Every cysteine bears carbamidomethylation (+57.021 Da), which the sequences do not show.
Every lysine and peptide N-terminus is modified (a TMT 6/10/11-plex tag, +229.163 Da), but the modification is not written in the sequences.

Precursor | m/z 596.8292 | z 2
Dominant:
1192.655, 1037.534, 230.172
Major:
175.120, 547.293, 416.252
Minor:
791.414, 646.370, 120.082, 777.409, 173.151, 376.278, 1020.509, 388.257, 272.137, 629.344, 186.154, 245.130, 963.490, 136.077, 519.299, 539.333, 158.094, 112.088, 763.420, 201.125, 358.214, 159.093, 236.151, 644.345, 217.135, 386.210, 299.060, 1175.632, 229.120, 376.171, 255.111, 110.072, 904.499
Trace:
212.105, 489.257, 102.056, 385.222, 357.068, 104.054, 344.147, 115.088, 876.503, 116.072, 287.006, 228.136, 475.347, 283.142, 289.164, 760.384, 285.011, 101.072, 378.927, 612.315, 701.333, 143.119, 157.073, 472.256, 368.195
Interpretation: WMPFLNR
Certainty: 0.99
Modified residues: only the fixed ones; Precursor mass error: +1.1 ppm; Intensity explained: 62%; Bonds covered: 6 of 6; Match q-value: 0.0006; From protein: 2-oxoglutarate dehydrogenase E1 component (odhA, Q59106); Location: 539-545; Peptide ends: one end was not made by the enzyme; Residues whose order the peaks leave open: none
Ions assigned:
104.05 → M immonium
112.09 → R-NH3 immonium
120.08 → F immonium
158.09 → y1-NH3
159.09 → W immonium
175.12 → y1
230.17 → intact tag
272.14 → y2-NH3
289.16 → y2
358.21 → internal-PFL
376.17 → internal-MPF
385.22 → y3-NH3
388.26 → a1
416.25 → b1
472.26 → internal-PFLN
489.26 → internal-MPFL
519.30 → a2
547.29 → b2
629.34 → y5-NH3
644.35 → b3
646.37 → y5
760.38 → y6-NH3
763.42 → a4
777.41 → y6
791.41 → b4
876.50 → a5
904.50 → b5
1192.66 → prec

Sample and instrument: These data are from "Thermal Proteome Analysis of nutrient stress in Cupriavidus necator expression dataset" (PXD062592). Taxon: Cupriavidus necator H16. The protease used was trypsin. The peptides were measured on Q Exactive. Charge deconvolution was applied to those fragments whose charge was readable.